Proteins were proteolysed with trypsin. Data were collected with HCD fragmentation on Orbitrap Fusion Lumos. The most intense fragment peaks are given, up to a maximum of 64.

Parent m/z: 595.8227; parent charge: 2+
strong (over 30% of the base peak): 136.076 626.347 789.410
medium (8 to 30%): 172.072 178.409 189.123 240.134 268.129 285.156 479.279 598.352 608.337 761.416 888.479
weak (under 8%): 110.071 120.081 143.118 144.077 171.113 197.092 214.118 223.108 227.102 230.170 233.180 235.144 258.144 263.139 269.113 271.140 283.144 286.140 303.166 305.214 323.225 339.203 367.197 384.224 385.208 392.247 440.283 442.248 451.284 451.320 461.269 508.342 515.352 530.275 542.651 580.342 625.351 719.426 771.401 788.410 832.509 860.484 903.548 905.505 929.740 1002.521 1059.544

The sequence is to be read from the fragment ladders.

Taking the precursor at m/z 595.8227 with its charge of 2+, we get a neutral mass of 1189.631 Da.

Starting from a proton (1.007), the b series reads from the N-terminus:
b1 392.247: +391.240 = S with the terminal +304.21
b2 479.279: +87.032 = S
b3 626.347: +147.068 = F
b4 789.410: +163.063 = Y
b5 888.479: +99.069 = V
b6 1002.521: +114.042 = N
b7 1059.544: +57.023 = G
End of the b ladder to MH+ - H2O: 113.08 = L/I

Sequence matched: [TMTpro]-SSFYVNGL (theoretical mass 1189.630 Da). The steps do not tell L from I, so the letters chosen there are not shown by the ladders.

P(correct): 0.99
Peak assignments: 120.081 [immonium F], 136.076 [immonium Y], 144.077 [int. NG-CO], 171.113 [y2-H2O], 172.072 [int. NG], 189.123 [y2], 214.118 [int. VN], 235.144 [int. YV-CO], 263.139 [int. YV], 271.140 [int. VNG], 285.156 [y3-H2O], 286.140 [y3-NH3], 303.166 [y3], 305.214 [intact tag], 384.224 [y4-H2O], 385.208 [y4-NH3], 392.247 [b1], 451.284 [a2], 461.269 [b2-H2O], 479.279 [b2], 598.352 [a3], 608.337 [b3-H2O], 626.347 [b3], 761.416 [a4], 771.401 [b4-H2O], 789.410 [b4], 860.484 [a5], 888.479 [b5], 1002.521 [b6], 1059.544 [b7]